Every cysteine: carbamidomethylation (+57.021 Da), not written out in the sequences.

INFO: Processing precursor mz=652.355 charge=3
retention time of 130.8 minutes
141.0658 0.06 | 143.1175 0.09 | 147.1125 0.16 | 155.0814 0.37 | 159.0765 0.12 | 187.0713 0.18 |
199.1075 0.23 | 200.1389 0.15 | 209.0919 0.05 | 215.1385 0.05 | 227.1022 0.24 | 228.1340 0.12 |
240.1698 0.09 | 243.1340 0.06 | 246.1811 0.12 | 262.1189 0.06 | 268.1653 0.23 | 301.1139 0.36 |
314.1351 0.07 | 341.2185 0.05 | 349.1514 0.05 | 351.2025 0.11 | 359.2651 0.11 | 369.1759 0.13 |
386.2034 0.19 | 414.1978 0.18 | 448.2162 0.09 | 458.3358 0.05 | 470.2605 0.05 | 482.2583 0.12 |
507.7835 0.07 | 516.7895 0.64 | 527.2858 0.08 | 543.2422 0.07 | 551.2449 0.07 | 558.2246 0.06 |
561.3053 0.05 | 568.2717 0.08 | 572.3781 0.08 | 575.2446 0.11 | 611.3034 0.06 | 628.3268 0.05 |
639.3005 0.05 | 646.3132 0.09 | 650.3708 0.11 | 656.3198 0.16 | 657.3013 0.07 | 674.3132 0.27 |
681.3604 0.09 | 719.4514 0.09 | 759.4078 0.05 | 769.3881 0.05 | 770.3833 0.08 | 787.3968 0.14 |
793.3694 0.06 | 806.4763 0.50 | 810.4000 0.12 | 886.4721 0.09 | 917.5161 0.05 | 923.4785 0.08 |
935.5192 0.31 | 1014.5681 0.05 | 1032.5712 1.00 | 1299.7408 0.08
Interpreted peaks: 147.1125 is y1; 246.1811 is y2; 359.2651 is y3; 458.3358 is y4; 572.3781 is y5; 719.4514 is y6; 806.4763 is y7; 935.5192 is y8; 1032.5712 is y9; 516.7895 is y9++; 1299.7408 is y12; 650.3708 is y12++; 187.0713 is b2; 301.1139 is b3; 414.1978 is b4; 527.2858 is b5; 656.3198 is b6; 810.4000 is b8; 923.4785 is b9; 917.5161 is y8-H2O; 1014.5681 is y9-H2O; 507.7835 is y9-H2O++; 639.3005 is b6-NH3; 793.3694 is b8-NH3; 159.0765 is a2; 386.2034 is a4; 628.3268 is a6; 155.0814 is internal-PG; 199.1075 is internal-EP-CO; 200.1389 is internal-NI-CO; 209.0919 is internal-EP-H2O; 215.1385 is internal-LE-CO; 227.1022 is internal-EP; 228.1340 is internal-NI; 243.1340 is internal-LE; 262.1189 is internal-FN; 268.1653 is internal-PGL; 314.1351 is internal-PES; 341.2185 is internal-NIL; 349.1514 is internal-SFN; 448.2162 is internal-SFNV; 470.2605 is internal-ENIL; 575.2446 is internal-PESFN; 674.3132 is internal-PESFNV
Best candidate: GENILEPGLPESFNVLVK - 99%
PTMs: none
Matched intensity: 82%
Source protein: DNA-directed RNA polymerase subunit beta (rpoB, Q6MJ09)
Residues: 1348-1365
Measured neutral mass: 1954.043 Da
Residues the ladder does not order: G1-E2, P7-G8

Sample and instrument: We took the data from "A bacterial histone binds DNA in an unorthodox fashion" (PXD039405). The sample: organism: Bdellovibrio bacteriovorus; material: cells; extract: whole cell extract; method: Q Exactive, HCD, 120 min gradient. Enzyme used for proteolysis: trypsin. MS2 fragmentation method: HCD.